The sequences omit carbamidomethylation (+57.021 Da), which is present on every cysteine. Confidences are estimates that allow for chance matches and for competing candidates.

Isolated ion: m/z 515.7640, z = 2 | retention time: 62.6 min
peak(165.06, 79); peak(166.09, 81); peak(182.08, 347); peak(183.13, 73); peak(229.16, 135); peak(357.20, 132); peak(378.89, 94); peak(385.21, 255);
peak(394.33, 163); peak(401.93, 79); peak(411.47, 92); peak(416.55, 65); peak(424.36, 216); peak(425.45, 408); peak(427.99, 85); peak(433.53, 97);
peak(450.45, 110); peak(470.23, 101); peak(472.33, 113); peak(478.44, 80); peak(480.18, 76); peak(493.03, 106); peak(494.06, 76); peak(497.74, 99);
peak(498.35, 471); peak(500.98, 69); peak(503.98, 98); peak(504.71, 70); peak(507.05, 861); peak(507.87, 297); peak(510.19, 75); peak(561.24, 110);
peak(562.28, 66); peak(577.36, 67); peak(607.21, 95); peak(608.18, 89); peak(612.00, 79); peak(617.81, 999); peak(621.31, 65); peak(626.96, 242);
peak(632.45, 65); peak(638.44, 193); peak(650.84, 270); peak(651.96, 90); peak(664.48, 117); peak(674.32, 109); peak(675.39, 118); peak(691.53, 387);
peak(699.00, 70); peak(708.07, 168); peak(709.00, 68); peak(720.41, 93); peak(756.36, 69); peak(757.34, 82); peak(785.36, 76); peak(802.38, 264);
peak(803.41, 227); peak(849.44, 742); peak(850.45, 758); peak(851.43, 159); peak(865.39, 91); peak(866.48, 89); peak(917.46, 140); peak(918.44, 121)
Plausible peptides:
1) IDQLHLEY 0.99
Molecular formula: C47H71N11O15
Theoretical neutral mass: 1029.5131 Da
Precursor error: +0.3 ppm
Matched intensity: 35%
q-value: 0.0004
Protein: Alpha-actinin-4 (ACTN4, O43707)
Residues: 526-533
Precursor neutral mass: 1029.513 Da
Specificity: one end was not made by the enzyme
Stretches of unproven order: none
Peak identities:
182.08	y1
424.36	y3
561.24	y4
674.32	y5
802.38	y6
401.93	y6^2
917.46	y7
229.16	b2
357.20	b3
470.23	b4
607.21	b5
720.41	b6
849.44	b7
425.45	b7^2
165.06	y1-NH3
785.36	y6-NH3
507.05	prec-H2O^2

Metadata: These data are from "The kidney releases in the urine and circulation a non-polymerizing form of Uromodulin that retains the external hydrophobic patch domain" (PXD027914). Sample from Homo sapiens. Sample details: method: Orbitrap Fusion Lumos, chymotrypsin digest, CID. Proteins were proteolysed with chymotrypsin. MS2 fragmentation method: CID. The fragment scans are low resolution (about ±0.5 m/z).